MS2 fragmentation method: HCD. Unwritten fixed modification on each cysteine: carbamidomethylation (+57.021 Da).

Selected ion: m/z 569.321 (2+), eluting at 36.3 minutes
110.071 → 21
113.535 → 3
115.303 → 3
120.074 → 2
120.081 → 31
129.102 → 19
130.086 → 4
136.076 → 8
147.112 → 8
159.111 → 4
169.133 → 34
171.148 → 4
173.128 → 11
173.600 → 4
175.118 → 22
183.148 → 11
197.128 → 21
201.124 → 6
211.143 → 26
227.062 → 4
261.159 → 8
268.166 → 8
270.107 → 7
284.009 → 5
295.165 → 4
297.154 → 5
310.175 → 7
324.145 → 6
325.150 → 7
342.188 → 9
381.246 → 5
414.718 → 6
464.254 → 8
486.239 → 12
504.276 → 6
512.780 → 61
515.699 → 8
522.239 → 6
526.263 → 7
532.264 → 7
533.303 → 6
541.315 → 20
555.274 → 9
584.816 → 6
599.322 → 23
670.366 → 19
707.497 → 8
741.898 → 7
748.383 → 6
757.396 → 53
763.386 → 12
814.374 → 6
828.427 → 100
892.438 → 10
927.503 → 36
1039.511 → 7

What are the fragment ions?
175.118 [y1]; 486.239 [y4]; 599.322 [y5]; 670.366 [y6]; 757.396 [y7]; 828.427 [y8]; 414.718 [y8²⁺]; 927.503 [y9]; 464.254 [y9²⁺]; 512.780 [y10²⁺]; 211.143 [b2]; 381.246 [b4]; 504.276 [y10-NH3²⁺]; 183.148 [a2]; 169.133 [PV-CO internal]; 173.128 [LS-CO internal]; 197.128 [PV internal]; 201.124 [LS internal]; 268.166 [PVA internal]; 110.071 [immonium H]

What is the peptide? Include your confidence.
LPVASALSSHR
Confidence: almost certain
Close rivals: -